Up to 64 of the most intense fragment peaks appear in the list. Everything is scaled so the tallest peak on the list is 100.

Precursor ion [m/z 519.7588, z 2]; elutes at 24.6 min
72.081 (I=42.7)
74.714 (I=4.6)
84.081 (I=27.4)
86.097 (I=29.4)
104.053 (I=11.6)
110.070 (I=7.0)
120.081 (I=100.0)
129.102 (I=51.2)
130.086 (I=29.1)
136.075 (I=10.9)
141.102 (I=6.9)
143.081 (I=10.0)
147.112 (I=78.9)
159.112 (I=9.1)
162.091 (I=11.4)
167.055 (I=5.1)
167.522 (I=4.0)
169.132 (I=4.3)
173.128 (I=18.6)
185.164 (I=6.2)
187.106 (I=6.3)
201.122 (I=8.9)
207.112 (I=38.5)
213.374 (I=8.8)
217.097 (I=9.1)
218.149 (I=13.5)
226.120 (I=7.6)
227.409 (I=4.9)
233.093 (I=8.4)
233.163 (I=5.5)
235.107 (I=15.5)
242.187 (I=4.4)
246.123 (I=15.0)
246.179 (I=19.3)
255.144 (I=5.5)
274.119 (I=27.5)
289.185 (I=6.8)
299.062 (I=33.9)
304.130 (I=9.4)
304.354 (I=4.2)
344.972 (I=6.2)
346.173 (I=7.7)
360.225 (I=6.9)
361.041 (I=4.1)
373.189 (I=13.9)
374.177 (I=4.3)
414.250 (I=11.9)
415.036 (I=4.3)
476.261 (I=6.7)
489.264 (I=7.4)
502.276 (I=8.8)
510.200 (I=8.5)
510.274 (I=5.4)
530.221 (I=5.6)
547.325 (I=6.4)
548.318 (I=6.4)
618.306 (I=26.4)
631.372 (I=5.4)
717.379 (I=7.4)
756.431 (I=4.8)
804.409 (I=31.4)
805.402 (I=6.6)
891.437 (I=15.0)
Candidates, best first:
1) FSSVEEAAAK	99%
Chemical formula: C45H71N11O17
Precursor mass error: +0.1 ppm
Bond coverage: 9 of 9
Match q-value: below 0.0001
Observed mass: 1037.503 Da
Order not shown by the fragments: none
Annotation:
m/z 147.112: y_1+ +K
m/z 218.149: y_2+ +A
m/z 289.185: y_3+ +A
m/z 360.225: y_4+ +A
m/z 489.264: y_5+ +E
m/z 618.306: y_6+ +E
m/z 717.379: y_7+ +V
m/z 804.409: y_8+ +S
m/z 891.437: y_9+ +S
m/z 235.107: b_2+ +FS
m/z 129.102: y_1-H2O+
m/z 130.086: y_1-NH3+
m/z 201.122: y_2-NH3+
m/z 217.097: b_2-H2O+
m/z 304.130: b_3-H2O+
m/z 207.112: a_2+
m/z 143.081: int. AA
m/z 159.112: int. SV-CO
m/z 187.106: int. SV
m/z 72.081: V immonium
m/z 84.081: K-NH3 immonium
m/z 120.081: F immonium

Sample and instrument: Sample origin: Maribacter sp. MAR_2009_72. Sample conditions: strain: MAR_2009_72 (DSM 29384); material: cells; medium: HaHa_100V with 0.3 g/L casamino acids; treatment: galactose; dose: 2 g/L; time: harvest at OD600 0.25. Digestion enzyme: trypsin. The instrument in this experiment was Q Exactive HF; ions were fragmented by HCD.